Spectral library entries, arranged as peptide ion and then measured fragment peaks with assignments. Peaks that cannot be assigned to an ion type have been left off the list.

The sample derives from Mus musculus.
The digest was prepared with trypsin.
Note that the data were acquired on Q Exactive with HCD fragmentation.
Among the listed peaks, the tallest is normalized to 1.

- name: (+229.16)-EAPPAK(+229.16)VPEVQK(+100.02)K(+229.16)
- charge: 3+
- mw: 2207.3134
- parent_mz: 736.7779
230.17 : 1.00 (whole tag)
430.25 : 0.64 (b2)
359.21 : 0.61 (b1)
376.28 : 0.58 (y1)
526.83 : 0.51 (b6 2+)
1057.61 : 0.35 (y6)
331.22 : 0.19 (a1)
402.25 : 0.16 (a2)
227.10 : 0.16 (internal-PE)
623.41 : 0.14 (internal-PPAK(+229.16))
604.39 : 0.11 (y2)
831.51 : 0.10 (y4)
689.41 : 0.05 (b9 2+)
722.48 : 0.05 (internal-PPAK(+229.16)V)
890.04 : 0.04 (y11 2+)
732.44 : 0.04 (y3)
567.35 : 0.04 (b7-H2O 2+)
ID confidence: 0.90